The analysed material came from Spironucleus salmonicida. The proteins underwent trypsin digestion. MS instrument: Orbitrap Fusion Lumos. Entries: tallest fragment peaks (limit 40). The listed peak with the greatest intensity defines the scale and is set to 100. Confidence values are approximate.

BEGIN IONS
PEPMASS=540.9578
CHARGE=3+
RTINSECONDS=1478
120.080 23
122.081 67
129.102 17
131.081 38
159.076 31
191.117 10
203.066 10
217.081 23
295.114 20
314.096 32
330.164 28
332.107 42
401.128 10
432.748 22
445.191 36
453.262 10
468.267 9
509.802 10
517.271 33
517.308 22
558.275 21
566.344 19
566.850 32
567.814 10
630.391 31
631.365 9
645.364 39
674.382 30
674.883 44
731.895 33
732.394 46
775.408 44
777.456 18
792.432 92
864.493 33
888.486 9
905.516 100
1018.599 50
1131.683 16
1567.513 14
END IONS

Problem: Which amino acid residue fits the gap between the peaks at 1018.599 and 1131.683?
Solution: Gap of 113.084 observed, consistent with residue mass 113.084 for leucine or isoleucine (L/I).

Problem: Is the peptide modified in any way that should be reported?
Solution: Negative.

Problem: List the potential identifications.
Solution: ASDSELILFKNQQK
Confidence: 99%

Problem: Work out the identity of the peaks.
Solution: imm(F) 120.08, y1-18 129.10, a2 131.08, b2 159.08, internal-SD 203.07, internal-SE 217.08, internal-DSE-18 314.10, internal-SEL 330.16, internal-DSE 332.11, internal-DSEL 445.19, y7(2+) 453.26, y8(2+) 509.80, y4 517.27, y9(2+) 566.34, y5 645.36, y11(2+) 674.38, y11(2+)+i 674.88, y12(2+) 731.90, y12(2+)+i 732.39, y13(2+) 775.41, y6 792.43, y7-17 888.49, y7 905.52, y8 1018.60, y9 1131.68

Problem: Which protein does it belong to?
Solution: Nucleolar GTP-binding protein 2 (SS50377_10904, V6M616), residues 467 to 480.

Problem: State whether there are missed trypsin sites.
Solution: Missed after K10; count 1.